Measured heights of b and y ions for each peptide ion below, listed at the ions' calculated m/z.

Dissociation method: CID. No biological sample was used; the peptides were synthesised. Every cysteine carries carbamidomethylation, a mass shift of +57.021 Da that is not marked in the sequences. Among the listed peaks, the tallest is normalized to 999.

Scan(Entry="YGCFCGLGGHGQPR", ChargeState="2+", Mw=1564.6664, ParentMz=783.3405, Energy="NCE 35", m_z=[272.172, 381.123, 400.230, 411.222, 457.252, 519.749, 528.191, 555.218, 593.283, 594.311, 651.332, 673.298, 688.222, 696.285, 701.809, 708.354, 745.243, 821.438, 858.327, 878.459, 915.349, 972.370, 1038.490, 1109.429, 1166.451, 1185.558, 1294.509, 1345.589, 1391.562, 1402.610], relInt=[285, 173, 89, 12, 489, 54, 53, 13, 95, 275, 302, 198, 48, 24, 233, 999, 41, 128, 124, 548, 33, 35, 450, 386, 124, 178, 424, 2, 17, 7], ion=["y2", "b3", "y3", "y8++", "y4", "y10++", "b4", "b10++", "y11++", "y5", "y6", "y12++", "b5", "b13++", "y13++", "y7", "b6", "y8", "b7", "y9", "b8", "b9", "y10", "b10", "b11", "y11", "b12", "y12", "b13", "y13"])

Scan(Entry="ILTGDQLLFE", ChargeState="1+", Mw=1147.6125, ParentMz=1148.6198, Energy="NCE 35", m_z=[328.223, 385.245, 408.213, 500.271, 521.297, 628.330, 649.356, 741.414, 764.383, 821.404, 854.498, 922.452, 1001.567, 1035.536], relInt=[1, 7, 9, 40, 8, 201, 58, 474, 10, 13, 785, 197, 999, 9], ion=["b3", "b4", "y3", "b5", "y4", "b6", "y5", "b7", "y6", "y7", "b8", "y8", "b9", "y9"])

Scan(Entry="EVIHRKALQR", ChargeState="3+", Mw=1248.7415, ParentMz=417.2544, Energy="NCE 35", m_z=[152.092, 175.119, 229.118, 240.134, 244.153, 308.200, 318.185, 386.251, 416.262, 454.780, 474.293, 479.261, 487.299, 511.323, 538.322, 560.857, 615.394, 635.362, 771.495, 1075.637], relInt=[1, 57, 99, 14, 9, 35, 12, 340, 7, 597, 17, 25, 191, 999, 52, 27, 47, 6, 1, 1], ion=["y2++", "y1", "b2", "b4++", "y4++", "y5++", "b5++", "y6++", "y3", "y7++", "b8++", "b4", "y4", "y8++", "b9++", "y9++", "y5", "b5", "y6", "b9"])

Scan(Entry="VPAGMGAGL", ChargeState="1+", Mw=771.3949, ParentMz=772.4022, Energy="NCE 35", m_z=[260.160, 268.166, 317.182, 325.187, 448.222, 456.228, 505.244, 513.249, 576.281, 584.286, 641.308, 673.334], relInt=[56, 14, 182, 52, 128, 380, 291, 300, 150, 999, 558, 862], ion=["y3", "b3", "y4", "b4", "y5", "b5", "y6", "b6", "y7", "b7", "b8", "y8"])

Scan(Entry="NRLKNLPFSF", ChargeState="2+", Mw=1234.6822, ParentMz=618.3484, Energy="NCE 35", m_z=[253.118, 271.151, 370.232, 384.235, 400.187, 418.759, 492.293, 497.239, 512.330, 535.809, 561.327, 610.324, 626.373, 724.366, 739.457, 836.510, 852.461, 965.545, 983.578, 1070.611, 1121.647], relInt=[62, 60, 11, 59, 32, 47, 354, 574, 290, 349, 13, 150, 82, 23, 999, 42, 36, 56, 66, 20, 2], ion=["y2", "b2", "b6++", "b3", "y3", "b7++", "b8++", "y4", "b4", "b9++", "y9++", "y5", "b5", "y6", "b6", "b7", "y7", "y8", "b8", "b9", "y9"])

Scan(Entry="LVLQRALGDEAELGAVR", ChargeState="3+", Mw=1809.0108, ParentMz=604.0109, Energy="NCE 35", m_z=[173.116, 175.119, 213.160, 258.169, 274.187, 305.705, 322.690, 326.244, 341.224, 345.224, 358.208, 397.766, 402.246, 426.277, 454.302, 480.243, 483.790, 508.754, 515.330, 548.311, 565.296, 583.830, 610.404, 644.373, 648.351, 681.441, 704.893, 715.410, 733.404, 742.894, 768.923, 794.525, 799.436, 818.457, 844.452, 848.971, 851.546, 959.479, 966.573, 1016.501, 1095.616, 1129.585, 1166.653, 1200.622, 1295.695, 1484.782], relInt=[3, 12, 55, 8, 70, 7, 15, 19, 18, 137, 29, 96, 999, 24, 24, 16, 95, 59, 350, 267, 34, 435, 24, 269, 958, 70, 954, 194, 232, 123, 176, 142, 824, 37, 39, 69, 33, 11, 27, 95, 34, 4, 34, 1, 39, 1], ion=["y3++", "y1", "b2", "y5++", "y2", "b5++", "y6++", "b3", "b6++", "y3", "y7++", "b7++", "y4", "b8++", "b4", "y9++", "b9++", "y10++", "y5", "b10++", "y11++", "b11++", "b5", "y6", "b12++", "b6", "b13++", "y7", "b14++", "y14++", "b15++", "b7", "y15++", "b16++", "y8", "y16++", "b8", "y9", "b9", "y10", "b10", "y11", "b11", "y12", "b12", "y14"])

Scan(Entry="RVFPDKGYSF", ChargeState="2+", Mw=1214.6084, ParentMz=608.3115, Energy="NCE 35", m_z=[253.118, 256.177, 301.153, 308.166, 372.214, 400.724, 403.245, 407.193, 416.182, 473.203, 480.727, 482.256, 500.298, 525.772, 530.261, 601.298, 615.325, 716.325, 743.420, 800.441, 813.378, 960.446, 963.505, 1050.537, 1059.515], relInt=[195, 65, 4, 62, 20, 38, 999, 27, 50, 52, 6, 287, 53, 178, 3, 168, 432, 25, 460, 203, 243, 69, 299, 12, 31], ion=["y2", "b2", "y5++", "b5++", "b6++", "b7++", "b3", "y7++", "y3", "y4", "y8++", "b8++", "b4", "b9++", "y9++", "y5", "b5", "y6", "b6", "b7", "y7", "y8", "b8", "b9", "y9"])

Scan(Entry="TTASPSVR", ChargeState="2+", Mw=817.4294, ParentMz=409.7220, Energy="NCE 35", m_z=[175.119, 203.103, 229.640, 273.156, 274.140, 274.187, 359.198, 361.172, 361.219, 458.225, 458.272, 545.257, 545.304, 616.341, 644.325, 717.389], relInt=[430, 396, 20, 16, 46, 46, 112, 181, 181, 259, 259, 248, 248, 999, 19, 18], ion=["y1", "b2", "y4++", "y5++", "b3", "y2", "y7++", "b4", "y3", "b5", "y4", "b6", "y5", "y6", "b7", "y7"])

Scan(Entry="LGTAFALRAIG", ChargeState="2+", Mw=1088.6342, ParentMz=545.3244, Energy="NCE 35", m_z=[171.113, 189.123, 260.160, 265.176, 272.160, 343.198, 374.229, 409.748, 415.748, 416.262, 451.266, 460.272, 488.782, 490.266, 507.808, 529.346, 561.303, 600.383, 674.387, 747.451, 818.488, 830.488, 901.525, 919.536, 976.557], relInt=[4, 28, 19, 1, 17, 43, 10, 87, 32, 129, 325, 31, 26, 68, 999, 116, 35, 165, 55, 218, 42, 100, 396, 16, 14], ion=["b2", "y2", "y3", "y5++", "b3", "b4", "y7++", "y8++", "b8++", "y4", "b9++", "y9++", "y10++", "b5", "b10++", "y5", "b6", "y6", "b7", "y7", "y8", "b8", "b9", "y9", "y10"])

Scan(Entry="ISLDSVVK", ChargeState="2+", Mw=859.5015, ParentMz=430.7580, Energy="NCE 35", m_z=[147.113, 201.123, 246.181, 274.158, 314.207, 330.700, 345.250, 374.216, 516.266, 547.309, 615.335, 660.393, 714.403, 747.425], relInt=[22, 331, 18, 1, 5, 21, 5, 9, 2, 157, 6, 999, 20, 515], ion=["y1", "b2", "y2", "y5++", "b3", "y6++", "y3", "y7++", "b5", "y5", "b6", "y6", "b7", "y7"])

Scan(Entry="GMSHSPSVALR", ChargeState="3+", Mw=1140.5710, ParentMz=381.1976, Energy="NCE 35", m_z=[175.119, 180.124, 189.069, 207.084, 229.658, 250.600, 273.174, 276.101, 288.203, 299.126, 321.700, 342.642, 359.240, 365.216, 392.176, 413.160, 427.695, 433.746, 458.309, 477.262, 484.237, 500.192, 542.782, 545.341, 597.245, 642.393, 684.277, 729.425, 783.345, 854.383, 866.484], relInt=[84, 53, 80, 15, 113, 10, 15, 59, 264, 57, 59, 77, 999, 129, 131, 14, 52, 37, 459, 665, 67, 243, 60, 75, 21, 46, 89, 56, 31, 3, 2], ion=["y1", "y3++", "b2", "b4++", "y4++", "b5++", "y5++", "b3", "y2", "b6++", "y6++", "b7++", "y3", "y7++", "b8++", "b4", "b9++", "y8++", "y4", "y9++", "b10++", "b5", "y10++", "y5", "b6", "y6", "b7", "y7", "b8", "b9", "y8"])

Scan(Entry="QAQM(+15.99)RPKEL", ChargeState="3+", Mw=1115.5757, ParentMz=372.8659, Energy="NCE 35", m_z=[132.102, 195.123, 200.103, 243.650, 261.145, 316.153, 321.700, 328.162, 364.679, 395.218, 428.727, 459.247, 475.197, 486.292, 493.248, 494.766, 642.393, 728.351], relInt=[196, 2, 50, 25, 39, 7, 655, 9, 16, 872, 36, 687, 181, 365, 999, 312, 6, 3], ion=["y1", "y3++", "b2", "y4++", "y2", "b5++", "y5++", "b3", "b6++", "y6++", "b7++", "y7++", "b4", "y4", "b8++", "y8++", "y5", "b6"])

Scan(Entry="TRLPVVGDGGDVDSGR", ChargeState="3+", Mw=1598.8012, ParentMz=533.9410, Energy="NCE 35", m_z=[175.119, 186.124, 232.140, 258.156, 267.138, 284.184, 319.172, 324.651, 333.719, 353.162, 362.229, 371.240, 381.672, 419.743, 434.199, 439.186, 448.253, 467.697, 468.293, 476.764, 517.231, 533.268, 534.278, 567.361, 583.812, 615.291, 641.325, 648.295, 666.430, 671.833, 684.841, 705.316, 713.352, 723.451, 762.338, 838.478, 877.365, 895.500, 934.386, 952.521, 1033.454, 1067.548], relInt=[124, 37, 51, 88, 140, 66, 370, 56, 189, 76, 168, 149, 84, 215, 999, 213, 460, 435, 376, 690, 693, 9, 7, 442, 646, 118, 292, 302, 602, 135, 210, 287, 112, 172, 233, 112, 75, 50, 106, 18, 11, 51], ion=["y1", "b3++", "y2", "b2", "y5++", "b5++", "y3", "y6++", "b6++", "y7++", "b7++", "b3", "y8++", "b8++", "y4", "y9++", "b9++", "y10++", "b4", "b10++", "y11++", "y5", "b11++", "b5", "b12++", "y13++", "b13++", "y6", "b6", "y14++", "b14++", "y7", "b15++", "b7", "y8", "b8", "y9", "b9", "y10", "b10", "y11", "b11"])

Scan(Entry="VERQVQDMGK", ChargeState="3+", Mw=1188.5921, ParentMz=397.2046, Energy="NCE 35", m_z=[147.113, 168.091, 193.113, 204.134, 225.604, 229.118, 257.143, 289.634, 306.677, 335.175, 339.168, 370.706, 385.219, 403.197, 428.220, 450.202, 481.248, 493.740, 513.278, 522.251, 545.769, 578.260, 612.346, 677.329, 740.405, 805.387, 855.432], relInt=[31, 1, 10, 51, 20, 178, 84, 72, 210, 439, 119, 357, 629, 10, 229, 657, 999, 54, 241, 74, 842, 514, 151, 37, 16, 2, 9], ion=["y1", "y3++", "b3++", "y2", "y4++", "b2", "b4++", "y5++", "b5++", "y3", "y6++", "b6++", "b3", "y7++", "b7++", "y4", "y8++", "b8++", "b4", "b9++", "y9++", "y5", "b5", "y6", "b6", "y7", "b7"])